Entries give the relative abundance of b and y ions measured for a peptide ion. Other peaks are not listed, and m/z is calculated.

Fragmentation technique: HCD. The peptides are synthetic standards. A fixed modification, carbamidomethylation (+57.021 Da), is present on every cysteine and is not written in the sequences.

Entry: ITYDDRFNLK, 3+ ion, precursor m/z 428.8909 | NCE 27
147.113;7 <y1+>
215.139;6 <b2+>
260.197;2 <y2+>
339.208;2 <y5++>
396.722;16 <y6++>
454.235;4 <y7++>
535.767;44 <y8++>
586.291;100 <y9++>
677.409;2 <y5+>
792.436;3 <y6+>
907.463;8 <y7+>
1025.469;5 <b8+>

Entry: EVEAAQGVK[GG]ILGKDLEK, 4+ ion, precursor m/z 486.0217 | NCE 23
147.113;5 <y1+>
229.118;8 <b2+>
345.195;4 <y6++>
358.161;2 <b3+>
386.568;11 <y9+++>
389.239;2 <y3+>
401.737;6 <y7++>
419.591;3 <y10+++>
438.598;27 <y11+++>
458.279;4 <y8++>
481.284;36 <y12+++>
500.235;4 <b5+>
504.266;2 <y4+>
504.963;63 <y13+++>
528.642;100 <y14+++>
571.656;41 <y15+++>
579.348;26 <y9++>
628.882;9 <y10++>
657.393;99 <y11++>
689.383;9 <y6+>
721.422;26 <y12++>
756.941;16 <y13++>
792.459;4 <y14++>
802.467;4 <y7+>

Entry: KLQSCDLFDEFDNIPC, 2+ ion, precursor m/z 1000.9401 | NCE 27
179.048;9 <y1+>
276.101;100 <y2+>
370.245;1 <b3+>
389.185;2 <y3+>
618.782;1 <b10++>
732.334;1 <b6+>
749.830;2 <b12++>
806.851;2 <b13++>
845.419;2 <b7+>
863.393;6 <b14++>
992.487;3 <b8+>
1107.514;2 <b9+>
1236.557;3 <b10+>
1383.625;1 <b11+>
1498.652;2 <b12+>
1612.695;3 <b13+>
1725.779;19 <b14+>

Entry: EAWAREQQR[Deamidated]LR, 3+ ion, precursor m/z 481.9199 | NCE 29
175.119;10 <y1+>
201.087;9 <b2+>
288.203;15 <y2+>
445.288;12 <y3+>
493.778;54 <y7++>
529.297;100 <y8++>
573.347;15 <y4+>
622.336;91 <y9++>
635.320;2 <b10++>
657.855;14 <y10++>
830.448;3 <y6+>

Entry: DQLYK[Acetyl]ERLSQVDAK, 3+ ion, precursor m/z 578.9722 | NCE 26
147.113;4 <y1+>
218.150;18 <y2+>
244.093;53 <b2+>
333.177;2 <y3+>
357.177;10 <b3+>
458.764;4 <y8++>
523.285;8 <y9++>
560.304;1 <y5+>
608.338;23 <y10++>
647.336;2 <y6+>
689.870;84 <y11++>
746.412;100 <y12++>
760.420;1 <y7+>